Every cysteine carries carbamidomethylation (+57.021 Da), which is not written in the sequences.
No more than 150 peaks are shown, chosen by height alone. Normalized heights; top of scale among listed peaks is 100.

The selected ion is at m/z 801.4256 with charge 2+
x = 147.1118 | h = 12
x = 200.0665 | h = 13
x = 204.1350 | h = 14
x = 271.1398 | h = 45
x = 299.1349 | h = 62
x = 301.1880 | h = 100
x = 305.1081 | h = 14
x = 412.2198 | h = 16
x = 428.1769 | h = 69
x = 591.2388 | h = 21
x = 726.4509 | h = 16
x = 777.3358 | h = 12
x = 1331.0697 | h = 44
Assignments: 301.1880 (y3); 428.1769 (b4); 299.1349 (b3); 271.1398 (a3); 591.2388 (b5); 412.2198 (y4-17); 726.4509 (y7); 204.1350 (y2); 200.0665 (b2); 147.1118 (y1)
Candidates: {"(fo)-GNVEYWVALIQPGK": "90%"}
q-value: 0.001
Precursor neutral mass: 1600.837 Da

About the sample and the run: The peptides result from digestion with trypsin. Fragmentation technique: HCD.